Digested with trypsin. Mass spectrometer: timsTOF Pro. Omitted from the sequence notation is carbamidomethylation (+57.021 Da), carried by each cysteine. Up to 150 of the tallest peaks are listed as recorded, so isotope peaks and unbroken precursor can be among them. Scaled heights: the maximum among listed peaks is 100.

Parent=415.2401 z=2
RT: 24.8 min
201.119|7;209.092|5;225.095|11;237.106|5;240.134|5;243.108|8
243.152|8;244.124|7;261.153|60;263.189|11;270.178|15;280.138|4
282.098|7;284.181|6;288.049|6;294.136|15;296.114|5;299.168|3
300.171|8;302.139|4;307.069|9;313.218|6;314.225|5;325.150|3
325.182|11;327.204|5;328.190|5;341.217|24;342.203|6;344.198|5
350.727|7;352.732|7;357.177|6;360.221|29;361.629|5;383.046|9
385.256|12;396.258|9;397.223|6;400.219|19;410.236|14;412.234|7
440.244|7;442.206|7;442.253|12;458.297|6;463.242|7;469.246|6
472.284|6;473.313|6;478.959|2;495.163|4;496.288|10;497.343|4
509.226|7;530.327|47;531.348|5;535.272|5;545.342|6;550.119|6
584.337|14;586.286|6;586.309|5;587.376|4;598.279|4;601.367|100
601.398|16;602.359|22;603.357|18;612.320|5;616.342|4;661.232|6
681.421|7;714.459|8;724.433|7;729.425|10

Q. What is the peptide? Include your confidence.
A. DIAGIVNK
Est. probability: 99%

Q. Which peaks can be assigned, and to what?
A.
m/z 261.153: y2
m/z 327.204: internal-IVN
m/z 341.217: internal-AGIV
m/z 357.177: b4
m/z 360.221: y3
m/z 473.313: y4
m/z 530.327: y5
m/z 584.337: y6-17
m/z 601.367: y6
m/z 714.459: y7

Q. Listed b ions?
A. b4.

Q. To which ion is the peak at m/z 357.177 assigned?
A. The signal at m/z 357.177 corresponds to b4, namely the first 4 residues (DIAG), charge 1+.